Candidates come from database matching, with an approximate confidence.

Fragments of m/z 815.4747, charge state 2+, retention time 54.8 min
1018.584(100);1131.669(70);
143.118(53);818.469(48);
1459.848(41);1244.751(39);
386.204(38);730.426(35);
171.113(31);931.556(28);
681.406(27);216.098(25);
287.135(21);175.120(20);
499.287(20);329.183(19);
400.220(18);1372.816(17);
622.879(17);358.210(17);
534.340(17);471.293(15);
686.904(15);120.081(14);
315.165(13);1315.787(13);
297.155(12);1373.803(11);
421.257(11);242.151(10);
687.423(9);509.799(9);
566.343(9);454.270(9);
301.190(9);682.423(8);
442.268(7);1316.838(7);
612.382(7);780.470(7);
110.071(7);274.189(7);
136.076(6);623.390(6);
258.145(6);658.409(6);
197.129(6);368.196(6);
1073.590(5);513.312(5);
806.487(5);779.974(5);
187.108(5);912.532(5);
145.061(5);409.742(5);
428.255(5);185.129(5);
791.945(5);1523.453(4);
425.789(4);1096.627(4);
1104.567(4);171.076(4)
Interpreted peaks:
175.12	y1 +R
274.19	y2 +V
421.26	y3 +F
534.34	y4 +L
681.41	y5 +F
818.47	y6 +H
931.56	y7 +L
1018.58	y8 +S
509.80	y8²⁺
1131.67	y9 +L
566.34	y9²⁺
1244.75	y10 +L
622.88	y10²⁺
1315.79	y11 +A
658.41	y11²⁺
1372.82	y12 +G
686.90	y12²⁺
1459.85	y13 +S
730.43	y13²⁺
779.97	y14²⁺ +V
171.11	b2 +AV
258.15	b3 +S
315.17	b4 +G
386.20	b5 +A
499.29	b6 +L
612.38	b7 +L
1096.63	b11
297.16	b4-H2O
368.20	b5-H2O
143.12	a2
358.21	a5
471.29	a6
806.49	precursor-H2O²⁺
145.06	SG internal
185.13	AL internal
187.11	VS internal
216.10	SGA internal
242.15	GAL internal
329.18	SGAL internal
110.07	H immonium
120.08	F immonium
780.47	y14²⁺ M+1
Match: AVSGALLSLHFLFVR
Confidence: 0.99
Bond coverage: 14 of 14; Measured neutral mass: 1628.935 Da; Stretches of unproven order: none

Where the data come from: Source species: Homo sapiens. Protease for the digest: trypsin. How were the ions fragmented? By HCD.